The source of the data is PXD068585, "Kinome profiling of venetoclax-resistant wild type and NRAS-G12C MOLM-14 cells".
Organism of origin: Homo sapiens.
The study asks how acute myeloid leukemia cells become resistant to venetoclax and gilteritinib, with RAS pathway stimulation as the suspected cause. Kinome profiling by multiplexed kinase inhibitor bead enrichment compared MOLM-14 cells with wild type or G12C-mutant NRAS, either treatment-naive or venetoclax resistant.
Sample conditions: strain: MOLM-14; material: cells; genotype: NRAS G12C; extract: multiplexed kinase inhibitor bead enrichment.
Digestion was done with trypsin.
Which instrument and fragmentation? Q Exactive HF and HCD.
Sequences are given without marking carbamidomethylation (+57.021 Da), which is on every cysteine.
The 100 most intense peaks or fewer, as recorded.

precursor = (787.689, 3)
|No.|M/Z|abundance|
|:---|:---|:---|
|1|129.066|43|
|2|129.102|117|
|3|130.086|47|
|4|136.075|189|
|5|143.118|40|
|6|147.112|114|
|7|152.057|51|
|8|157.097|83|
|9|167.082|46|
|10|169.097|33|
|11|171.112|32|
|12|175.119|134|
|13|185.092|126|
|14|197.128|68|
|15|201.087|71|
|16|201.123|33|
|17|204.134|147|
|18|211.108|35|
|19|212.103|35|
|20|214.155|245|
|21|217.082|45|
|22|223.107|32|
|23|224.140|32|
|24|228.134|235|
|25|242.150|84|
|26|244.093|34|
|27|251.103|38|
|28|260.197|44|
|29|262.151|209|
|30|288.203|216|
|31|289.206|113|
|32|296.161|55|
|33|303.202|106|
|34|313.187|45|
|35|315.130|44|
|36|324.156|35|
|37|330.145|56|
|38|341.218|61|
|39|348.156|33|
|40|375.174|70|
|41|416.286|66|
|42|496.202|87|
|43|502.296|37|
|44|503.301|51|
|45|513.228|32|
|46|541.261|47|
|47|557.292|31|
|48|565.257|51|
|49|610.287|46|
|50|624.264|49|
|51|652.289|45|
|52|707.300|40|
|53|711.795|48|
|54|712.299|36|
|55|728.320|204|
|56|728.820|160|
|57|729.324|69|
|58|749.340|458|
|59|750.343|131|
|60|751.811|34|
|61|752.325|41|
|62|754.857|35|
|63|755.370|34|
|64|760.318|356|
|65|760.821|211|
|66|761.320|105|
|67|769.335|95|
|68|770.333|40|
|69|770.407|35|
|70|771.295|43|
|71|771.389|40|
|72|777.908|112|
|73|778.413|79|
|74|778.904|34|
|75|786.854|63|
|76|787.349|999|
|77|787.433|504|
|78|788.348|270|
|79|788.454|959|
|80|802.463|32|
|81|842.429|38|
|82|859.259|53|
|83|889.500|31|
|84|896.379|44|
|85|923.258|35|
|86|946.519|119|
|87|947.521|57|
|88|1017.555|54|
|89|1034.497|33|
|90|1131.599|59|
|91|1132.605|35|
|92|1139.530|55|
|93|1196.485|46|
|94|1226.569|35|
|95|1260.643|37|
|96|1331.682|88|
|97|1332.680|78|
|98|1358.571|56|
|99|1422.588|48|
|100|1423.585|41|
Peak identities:
mz,ion
175.12,y1
262.15,y2
565.26,y5
652.29,y6
749.34,y7
375.17,y7++
896.38,y8
1196.49,y11
1422.59,y13
711.80,y13++
760.32,y14++
228.13,b2
341.22,b3
557.29,b5
771.39,b7
842.43,b8
1358.57,y13-CH4SO
728.32,y14-CH4SO++
751.81,y14-NH3++
211.11,b2-NH3
324.16,int(PPE)
496.20,int(PPEGD)
624.26,int(PPEGDQ)
712.30,y13++ 13C
728.82,y14-CH4SO++ 13C
729.32,y14-CH4SO++ 13C2
750.34,y7 13C
760.82,y14++ 13C
761.32,y14++ 13C2
1423.59,y13 13C
Proposed peptide: VQISEVDAPPEGDQM(+15.99)PSSTDSR
How sure: 0.99
Mods: oxidation on M15
Monoisotopic mass: 2360.0438 Da
Matched intensity: 31%
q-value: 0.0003
Source protein: Ras association domain-containing protein 2 (RASSF2, P50749)
Taxon: Homo sapiens
Precursor neutral mass: 2360.045 Da